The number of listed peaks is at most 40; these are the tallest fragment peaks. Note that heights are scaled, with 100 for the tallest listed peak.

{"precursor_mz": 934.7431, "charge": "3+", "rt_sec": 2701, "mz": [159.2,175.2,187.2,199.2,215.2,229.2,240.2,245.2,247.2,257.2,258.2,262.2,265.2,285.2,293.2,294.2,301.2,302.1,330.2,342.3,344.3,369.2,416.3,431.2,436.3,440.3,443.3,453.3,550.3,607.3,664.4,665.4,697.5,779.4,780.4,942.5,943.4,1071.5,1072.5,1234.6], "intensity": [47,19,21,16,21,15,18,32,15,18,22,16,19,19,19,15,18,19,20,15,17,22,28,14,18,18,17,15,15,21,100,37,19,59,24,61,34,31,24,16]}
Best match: GGWDPTLQQEIVDEYEYDGGNSSSR
Posterior probability: 99%
PTMs: none; Monoisotopic mass: 2801.2053 Da; Matched intensity: 59%; Neutral mass: 2801.207 Da
Identified fragments: 175.2 -> y1; 262.2 -> y2; 436.3 -> y4; 550.3 -> y5; 607.3 -> y6; 664.4 -> y7; 779.4 -> y8; 942.5 -> y9; 1071.5 -> y10; 1234.6 -> y11; 301.2 -> b3; 416.3 -> b4; 257.2 -> b5(2+); 159.2 -> imm W; 665.4 -> y7 isotope; 780.4 -> y8 isotope; 943.4 -> y9 isotope; 1072.5 -> y10 isotope

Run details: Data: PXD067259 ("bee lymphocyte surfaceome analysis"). Taxonomy: Apis mellifera. Recorded for this sample: material: hemocytes; extract: cell-surface tryptic shaving peptides. The protease here was trypsin. Mass spectrometer Orbitrap Exploris 240, fragmentation HCD. The fragment scans are low resolution (about ±0.5 m/z).